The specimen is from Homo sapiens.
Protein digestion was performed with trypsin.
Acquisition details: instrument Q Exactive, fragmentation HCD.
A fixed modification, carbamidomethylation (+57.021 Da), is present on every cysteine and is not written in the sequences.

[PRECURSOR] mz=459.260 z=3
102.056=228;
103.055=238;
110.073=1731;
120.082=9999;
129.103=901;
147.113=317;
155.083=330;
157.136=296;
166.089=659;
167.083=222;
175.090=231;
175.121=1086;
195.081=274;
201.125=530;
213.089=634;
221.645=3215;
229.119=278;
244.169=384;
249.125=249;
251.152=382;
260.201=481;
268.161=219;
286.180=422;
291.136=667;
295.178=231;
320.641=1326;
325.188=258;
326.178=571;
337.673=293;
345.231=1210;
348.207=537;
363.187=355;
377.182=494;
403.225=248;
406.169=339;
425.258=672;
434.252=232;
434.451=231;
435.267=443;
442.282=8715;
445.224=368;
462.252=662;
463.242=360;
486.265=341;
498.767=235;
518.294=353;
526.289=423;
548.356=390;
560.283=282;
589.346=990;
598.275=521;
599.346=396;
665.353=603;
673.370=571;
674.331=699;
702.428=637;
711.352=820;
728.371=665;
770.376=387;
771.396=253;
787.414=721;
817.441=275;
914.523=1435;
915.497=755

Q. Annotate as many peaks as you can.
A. 175.12 is y1, 345.23 is y3, 442.28 is y4, 221.65 is y4++, 589.35 is y5, 295.18 is y5++, 702.43 is y6, 817.44 is y7, 914.52 is y8, 526.29 is y9++, 325.19 is b3, 462.25 is b4, 674.33 is b6, 337.67 is b6++, 787.41 is b7, 425.26 is y4-NH3, 195.08 is b2-NH3, 445.22 is b4-NH3, 770.38 is b7-NH3, 434.25 is a4, 155.08 is int. PG, 201.13 is int. DI-CO, 213.09 is int. PD, 229.12 is int. DI, 251.15 is int. LH, 348.21 is int. PLH, 560.28 is int. PLHPD, 673.37 is int. PLHPDI, 110.07 is immonium H, 120.08 is immonium F

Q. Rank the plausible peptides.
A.
1. NPLHPDIFPGLR, 99%

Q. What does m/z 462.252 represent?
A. Assignment for m/z 462.252: b4, i.e. the first 4 residues (NPLH), charge 1+.

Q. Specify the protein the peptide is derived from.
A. Sphingosine-1-phosphate lyase 1 (SGPL1, O95470), residues 171 to 182.